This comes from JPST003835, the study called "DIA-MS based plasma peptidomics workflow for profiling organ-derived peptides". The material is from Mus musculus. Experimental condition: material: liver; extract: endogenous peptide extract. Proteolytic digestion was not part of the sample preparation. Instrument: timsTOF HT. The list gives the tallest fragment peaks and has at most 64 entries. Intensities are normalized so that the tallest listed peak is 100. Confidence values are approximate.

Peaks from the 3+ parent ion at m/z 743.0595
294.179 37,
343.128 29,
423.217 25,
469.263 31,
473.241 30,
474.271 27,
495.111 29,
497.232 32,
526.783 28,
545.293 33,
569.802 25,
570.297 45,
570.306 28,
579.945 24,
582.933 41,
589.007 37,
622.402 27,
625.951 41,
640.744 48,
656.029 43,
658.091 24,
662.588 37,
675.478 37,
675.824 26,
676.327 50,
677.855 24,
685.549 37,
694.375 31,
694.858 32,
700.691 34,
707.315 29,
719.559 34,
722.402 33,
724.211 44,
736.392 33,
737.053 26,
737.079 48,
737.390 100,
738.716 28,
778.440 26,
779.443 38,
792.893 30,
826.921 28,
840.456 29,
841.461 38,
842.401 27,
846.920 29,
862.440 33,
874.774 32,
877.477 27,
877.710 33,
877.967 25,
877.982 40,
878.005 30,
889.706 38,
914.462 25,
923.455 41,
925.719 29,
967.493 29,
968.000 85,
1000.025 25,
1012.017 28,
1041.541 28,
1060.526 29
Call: KTQDPAKAPNSPDVLEIEFK (90%)
Modified residues: none | Elemental formula: C99H159N25O33 | Precursor mass error: +1.6 ppm | Matched intensity: 25% | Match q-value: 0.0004 | Taxon: Mus musculus | Order not shown by the fragments: K1-D4, A6-A8, N10-S11, P12-D13, L15-I17, F19-K20
Assigned peaks: parent-NH3^3+ (737.390), b5 (570.297), y2 (294.179), y9^2+ (545.293), b9^2+ (469.263), b4 (473.241), b18^2+ (967.493), b8 (840.456), b11^2+ isotope (570.306), y19-NH3^2+ (1041.541), b13^2+ (675.824), parent-H2O^3+ (737.053), y6 (778.440), y16^2+ (877.967), b11^2+ (569.802), y3 (423.217)